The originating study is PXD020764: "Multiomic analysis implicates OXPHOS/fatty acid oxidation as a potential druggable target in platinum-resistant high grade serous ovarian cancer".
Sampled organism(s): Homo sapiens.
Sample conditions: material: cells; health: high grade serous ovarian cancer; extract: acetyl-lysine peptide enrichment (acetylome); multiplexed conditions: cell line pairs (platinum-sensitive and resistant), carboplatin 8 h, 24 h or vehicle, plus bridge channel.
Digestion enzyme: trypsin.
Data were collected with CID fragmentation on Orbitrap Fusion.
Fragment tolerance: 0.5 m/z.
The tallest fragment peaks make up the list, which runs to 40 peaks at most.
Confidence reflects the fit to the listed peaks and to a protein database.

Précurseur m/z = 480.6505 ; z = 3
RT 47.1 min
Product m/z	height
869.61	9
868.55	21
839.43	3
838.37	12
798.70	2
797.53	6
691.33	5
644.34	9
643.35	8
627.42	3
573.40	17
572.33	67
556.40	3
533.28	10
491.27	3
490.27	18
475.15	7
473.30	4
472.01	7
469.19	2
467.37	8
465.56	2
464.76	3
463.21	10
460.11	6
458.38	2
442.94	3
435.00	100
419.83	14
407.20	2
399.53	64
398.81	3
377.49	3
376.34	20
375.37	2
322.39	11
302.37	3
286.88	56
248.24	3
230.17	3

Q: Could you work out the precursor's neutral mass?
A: The neutral mass is 1438.930 Da, from (m/z − 1.00728) × 3.

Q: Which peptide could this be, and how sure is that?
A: [TMT6plex]-QVVAK[Acetyl]APVK[TMT6plex] (99%)

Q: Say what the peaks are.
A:
- 435.00: b6(2+)
- 572.33: y3
- 399.53: b5(2+)
- 286.88: y3(2+)
- 868.55: b6
- 376.34: y1
- 573.40: y3+i
- 322.39: y4(2+)
- 533.28: b8(2+) or y8-NH3(2+)
- 869.61: b6+i
- 643.35: y4
- 797.53: b5
- 556.40: b3
- 442.94: y6(2+)
- 627.42: b4
- 377.49: y1+i
- 798.70: b5+i
- 458.38: y2-NH3
- 407.20: y5(2+)

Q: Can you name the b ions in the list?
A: b3, b4, b5 and b6.